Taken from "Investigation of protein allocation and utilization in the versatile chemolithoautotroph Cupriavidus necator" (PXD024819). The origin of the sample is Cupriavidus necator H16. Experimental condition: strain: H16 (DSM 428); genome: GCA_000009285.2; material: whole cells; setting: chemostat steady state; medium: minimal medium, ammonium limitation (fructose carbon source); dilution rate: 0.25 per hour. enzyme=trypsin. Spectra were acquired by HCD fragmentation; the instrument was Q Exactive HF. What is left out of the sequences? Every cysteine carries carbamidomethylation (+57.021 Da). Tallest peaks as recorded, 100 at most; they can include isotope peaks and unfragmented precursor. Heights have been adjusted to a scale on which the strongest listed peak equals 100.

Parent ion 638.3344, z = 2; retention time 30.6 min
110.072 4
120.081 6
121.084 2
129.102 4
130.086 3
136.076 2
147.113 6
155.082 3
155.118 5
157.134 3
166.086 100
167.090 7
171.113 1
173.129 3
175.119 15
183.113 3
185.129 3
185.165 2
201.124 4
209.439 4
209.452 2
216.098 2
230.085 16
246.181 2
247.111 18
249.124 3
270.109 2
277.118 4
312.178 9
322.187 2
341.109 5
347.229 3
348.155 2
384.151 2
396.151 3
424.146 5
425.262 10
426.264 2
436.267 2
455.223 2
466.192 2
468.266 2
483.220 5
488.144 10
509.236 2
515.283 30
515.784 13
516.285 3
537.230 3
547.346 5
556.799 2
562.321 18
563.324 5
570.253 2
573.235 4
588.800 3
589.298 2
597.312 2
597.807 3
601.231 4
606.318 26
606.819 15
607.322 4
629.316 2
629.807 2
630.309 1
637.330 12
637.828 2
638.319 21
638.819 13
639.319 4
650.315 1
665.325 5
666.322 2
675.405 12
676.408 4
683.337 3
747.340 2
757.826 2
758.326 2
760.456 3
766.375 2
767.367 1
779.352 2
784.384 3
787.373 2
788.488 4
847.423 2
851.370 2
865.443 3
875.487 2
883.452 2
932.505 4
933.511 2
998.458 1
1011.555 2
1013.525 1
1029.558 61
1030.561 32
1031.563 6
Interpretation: VM(ox)PGDNVSITVK
Reliability: firm, 99%
Chemical formula: C54H94N14O19S
Calculated monoisotopic mass: 1274.6540 Da
Taxon: Cupriavidus necator
Precursor neutral mass: 1274.654 Da
Cleavage: one end was not made by the enzyme
Peak annotations: y1-H2O 129.102; y1-NH3 130.086; y1 147.113; b2-CH4SO 183.113; y2 246.181; b2 247.111; int PGD 270.109; y3 347.229; int PGDN 384.151; int PGDNV 483.220; y10(2+) 515.283; y10(2+) isotope 515.784; y10(2+) 2nd isotope 516.285; y5 547.346; y11-CH4SO(2+) 556.799; int PGDNVS 570.253; y11(2+) 588.800; y11(2+) isotope 589.298; b7-CH4SO 665.325; y7 760.456; b9-CH4SO 865.443; y8 875.487; y9 932.505; y9 isotope 933.511; y10-H2O 1011.555; y10 1029.558; y10 isotope 1030.561; y10 2nd isotope 1031.563